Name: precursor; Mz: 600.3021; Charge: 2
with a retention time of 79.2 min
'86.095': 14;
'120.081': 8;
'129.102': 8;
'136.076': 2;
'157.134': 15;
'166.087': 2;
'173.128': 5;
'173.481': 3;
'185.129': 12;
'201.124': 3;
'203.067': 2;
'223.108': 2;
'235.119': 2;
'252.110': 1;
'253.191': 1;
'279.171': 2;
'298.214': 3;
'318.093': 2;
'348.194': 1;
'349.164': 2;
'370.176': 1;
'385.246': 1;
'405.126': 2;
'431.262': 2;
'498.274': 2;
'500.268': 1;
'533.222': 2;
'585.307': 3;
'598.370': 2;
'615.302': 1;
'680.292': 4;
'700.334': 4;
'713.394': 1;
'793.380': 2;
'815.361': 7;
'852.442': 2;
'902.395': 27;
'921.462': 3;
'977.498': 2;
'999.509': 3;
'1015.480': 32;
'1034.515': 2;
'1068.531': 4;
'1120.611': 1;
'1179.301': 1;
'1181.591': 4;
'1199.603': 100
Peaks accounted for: 166.087 [y1]; 223.108 [y2]; 370.176 [y3]; 498.274 [y4]; 585.307 [y5]; 700.334 [y6]; 815.361 [y7]; 902.395 [y8]; 1015.480 [y9]; 185.129 [b2]; 298.214 [b3]; 385.246 [b4]; 500.268 [b5]; 615.302 [b6]; 977.498 [b9]; 1034.515 [b10]; 157.134 [a2]; 1199.603 [p]; 203.067 [SD internal]; 318.093 [SDD internal]; 405.126 [SDDS internal]; 86.095 [immonium L/I]; 120.081 [immonium F]
Candidate peptides:
  ALLSDDSKFGF (0.99)
Formula: C55H82N12O18
Calculated mass: 1198.5870 Da
Mass error: +2.2 ppm
Explained intensity: 80%
From protein: Eukaryotic peptide chain release factor subunit 1 (ETF1, P62495)
Protein positions: 138-148
Protein's organism: Homo sapiens
Order taken from the database: A1-L2
Probably co-isolated: SLFPHNPQFI, 2+, precursor 600.32. Ions: 201.124 [b2]; 279.171 [y2]; 348.194 [b3]; 852.442 [y7]; 921.462 [b8]; 999.509 [y8]; 1068.531 [b9]

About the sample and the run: Source organism: Homo sapiens. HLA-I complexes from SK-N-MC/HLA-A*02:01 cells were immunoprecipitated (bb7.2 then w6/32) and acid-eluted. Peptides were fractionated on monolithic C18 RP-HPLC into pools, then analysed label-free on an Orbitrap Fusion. Conditions of this sample: run type: fraction series; strain: SK-N-MC expressing HLA-A*02:01; material: cells; health: Ewing sarcoma; treatment: untreated; extract: HLA class I peptides (bb7.2 immunoprecipitation); fraction: 8. Prep note: protease digestion skipped. Instrument used: Orbitrap Fusion.